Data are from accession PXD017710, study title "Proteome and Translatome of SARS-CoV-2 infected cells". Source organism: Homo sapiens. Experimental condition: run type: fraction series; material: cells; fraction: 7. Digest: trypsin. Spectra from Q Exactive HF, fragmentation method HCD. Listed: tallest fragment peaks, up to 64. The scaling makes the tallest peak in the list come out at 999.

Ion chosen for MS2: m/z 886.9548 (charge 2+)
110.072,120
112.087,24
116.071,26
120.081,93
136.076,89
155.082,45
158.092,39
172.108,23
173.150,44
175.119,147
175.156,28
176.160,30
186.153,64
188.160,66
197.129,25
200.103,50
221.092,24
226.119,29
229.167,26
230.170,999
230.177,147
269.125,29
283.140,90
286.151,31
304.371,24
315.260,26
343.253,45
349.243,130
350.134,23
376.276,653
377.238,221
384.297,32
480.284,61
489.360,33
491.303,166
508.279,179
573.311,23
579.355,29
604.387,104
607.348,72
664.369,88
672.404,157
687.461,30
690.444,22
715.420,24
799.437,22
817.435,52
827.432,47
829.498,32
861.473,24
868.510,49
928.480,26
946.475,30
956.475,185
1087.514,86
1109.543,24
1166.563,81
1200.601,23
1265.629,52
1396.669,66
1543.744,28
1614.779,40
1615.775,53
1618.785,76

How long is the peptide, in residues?
13 residues long.

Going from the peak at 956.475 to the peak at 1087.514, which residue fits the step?
That is a gap of 131.039, so it matches methionine (M) (residue mass 131.040).

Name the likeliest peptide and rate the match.
(tmt)-FMVGYEMLAQAQR
Confidence: 99%
Competing matches: none found

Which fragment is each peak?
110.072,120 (none)
112.087,24 (immonium R-NH3)
116.071,26 (none)
120.081,93 (immonium F)
136.076,89 (immonium Y)
155.082,45 (none)
158.092,39 (y1-NH3)
172.108,23 (none)
173.150,44 (none)
175.119,147 (y1)
175.156,28 (none)
176.160,30 (none)
186.153,64 (none)
188.160,66 (none)
197.129,25 (none)
200.103,50 (none)
221.092,24 (none)
226.119,29 (none)
229.167,26 (none)
230.170,999 (cleaved tag)
230.177,147 (none)
269.125,29 (none)
283.140,90 (none)
286.151,31 (y2-NH3)
304.371,24 (none)
315.260,26 (none)
343.253,45 (none)
349.243,130 (a1)
350.134,23 (internal-GYE)
376.276,653 (none)
377.238,221 (b1)
384.297,32 (none)
480.284,61 (a2)
489.360,33 (none)
491.303,166 (none)
508.279,179 (b2)
573.311,23 (y5)
579.355,29 (a3)
604.387,104 (none)
607.348,72 (b3)
664.369,88 (b4)
672.404,157 (none)
687.461,30 (none)
690.444,22 (none)
715.420,24 (none)
799.437,22 (a5)
817.435,52 (y7)
827.432,47 (b5)
829.498,32 (none)
861.473,24 (none)
868.510,49 (none)
928.480,26 (a6)
946.475,30 (y8)
956.475,185 (b6)
1087.514,86 (b7)
1109.543,24 (y9)
1166.563,81 (y10)
1200.601,23 (b8)
1265.629,52 (y11)
1396.669,66 (y12)
1543.744,28 (none)
1614.779,40 (none)
1615.775,53 (none)
1618.785,76 (none)

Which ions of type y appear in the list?
y1, y5, y7, y8, y9, y10, y11 and y12.

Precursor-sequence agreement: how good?
The computed m/z is 886.9549; the error is therefore -0.1 ppm.

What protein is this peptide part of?
Galactose-1-phosphate uridylyltransferase (GALT, P07902), residues 335 to 347.

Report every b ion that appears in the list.
b1, b2, b3, b4, b5, b6, b7 and b8.